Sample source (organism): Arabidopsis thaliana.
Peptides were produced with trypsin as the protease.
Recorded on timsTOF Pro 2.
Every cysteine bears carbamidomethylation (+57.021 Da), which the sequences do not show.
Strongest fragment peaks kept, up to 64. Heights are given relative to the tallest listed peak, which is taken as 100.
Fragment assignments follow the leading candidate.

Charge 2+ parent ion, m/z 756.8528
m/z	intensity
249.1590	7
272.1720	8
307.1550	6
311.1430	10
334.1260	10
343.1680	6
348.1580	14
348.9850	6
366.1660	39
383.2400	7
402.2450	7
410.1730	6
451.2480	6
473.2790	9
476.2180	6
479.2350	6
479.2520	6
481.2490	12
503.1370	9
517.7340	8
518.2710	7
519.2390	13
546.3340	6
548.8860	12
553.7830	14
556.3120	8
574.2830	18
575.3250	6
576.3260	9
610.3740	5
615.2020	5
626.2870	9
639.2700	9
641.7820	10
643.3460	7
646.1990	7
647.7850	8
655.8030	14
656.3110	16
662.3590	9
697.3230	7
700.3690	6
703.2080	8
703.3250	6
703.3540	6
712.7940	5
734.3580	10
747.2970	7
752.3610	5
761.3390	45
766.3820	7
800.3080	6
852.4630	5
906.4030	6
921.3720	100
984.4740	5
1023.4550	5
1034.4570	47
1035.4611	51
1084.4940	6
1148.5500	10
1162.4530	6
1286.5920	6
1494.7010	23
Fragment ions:
b3-H2O 348.16
b3 366.17
y4 402.25
b4 479.25
y9(2+) 517.73
y10(2+) 574.28
y11(2+) 655.80
y12-H2O(2+) 697.32
b6-H2O 734.36
b6 752.36
y7 761.34
y8 921.37
y9 1034.46
y9 isotope 1035.46
Peptide: TTYLLCDEDIGGR (prob. 99%)
Modified residues: only the fixed ones
Molecular formula: C63H101N17O24S
Share of listed intensity explained: 48%
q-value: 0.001
Measured neutral mass: 1511.691 Da
Stretches of unproven order: D7-D9, I10-R13